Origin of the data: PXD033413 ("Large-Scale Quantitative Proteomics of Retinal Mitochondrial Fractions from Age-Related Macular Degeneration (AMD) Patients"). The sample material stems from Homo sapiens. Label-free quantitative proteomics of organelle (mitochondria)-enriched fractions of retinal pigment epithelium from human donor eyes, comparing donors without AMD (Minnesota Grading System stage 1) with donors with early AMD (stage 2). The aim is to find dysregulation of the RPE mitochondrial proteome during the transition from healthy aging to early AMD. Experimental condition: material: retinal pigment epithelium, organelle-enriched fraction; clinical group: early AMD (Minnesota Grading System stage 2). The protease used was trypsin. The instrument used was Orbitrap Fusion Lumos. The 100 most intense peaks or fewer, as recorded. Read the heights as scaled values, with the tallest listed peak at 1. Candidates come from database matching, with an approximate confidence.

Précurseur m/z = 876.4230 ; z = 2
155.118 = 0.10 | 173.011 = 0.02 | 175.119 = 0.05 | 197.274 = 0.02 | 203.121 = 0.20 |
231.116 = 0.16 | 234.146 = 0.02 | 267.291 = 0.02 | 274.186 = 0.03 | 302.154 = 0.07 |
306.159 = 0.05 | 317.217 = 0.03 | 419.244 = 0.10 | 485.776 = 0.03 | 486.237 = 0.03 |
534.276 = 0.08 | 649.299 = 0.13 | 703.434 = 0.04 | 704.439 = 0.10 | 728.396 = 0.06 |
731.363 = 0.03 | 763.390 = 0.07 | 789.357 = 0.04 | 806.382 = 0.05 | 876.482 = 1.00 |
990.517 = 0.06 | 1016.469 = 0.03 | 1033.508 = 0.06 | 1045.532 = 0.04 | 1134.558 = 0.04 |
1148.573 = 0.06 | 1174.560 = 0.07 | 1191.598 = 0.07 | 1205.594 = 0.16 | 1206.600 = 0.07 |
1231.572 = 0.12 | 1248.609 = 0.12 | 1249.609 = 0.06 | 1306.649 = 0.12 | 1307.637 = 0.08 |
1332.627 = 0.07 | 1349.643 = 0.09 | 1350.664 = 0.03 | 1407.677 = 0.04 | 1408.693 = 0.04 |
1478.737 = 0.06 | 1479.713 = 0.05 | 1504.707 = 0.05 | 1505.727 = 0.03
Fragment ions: 175.119 [y1]; 203.121 [a2]; 231.116 [b2]; 302.154 [b3]; 306.159 [y2]; 419.244 [y3]; 486.237 [b5-H2O]; 534.276 [y4]; 649.299 [y5]; 806.382 [y6]; 1033.508 [y8]; 1134.558 [y9]; 1174.560 [y10-NH3]; 1231.572 [y11-NH3]; 1248.609 [y11]; 1249.609 [y11 13C]; 1332.627 [y12-NH3]; 1349.643 [y12]; 1504.707 [y14-NH3]
Sequence: VMATTGGTNLR[+0.9840]DDIMR (good)
Formula: C70H122N22O26S2
Calculated monoisotopic mass: 1750.8342 Da
Backbone bonds with an ion: 12 of 15
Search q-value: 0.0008
Protein match: Probable ATP-dependent RNA helicase DDX6 (DDX6, P26196)
Residues whose order the peaks leave open: V1-M2, N9-L10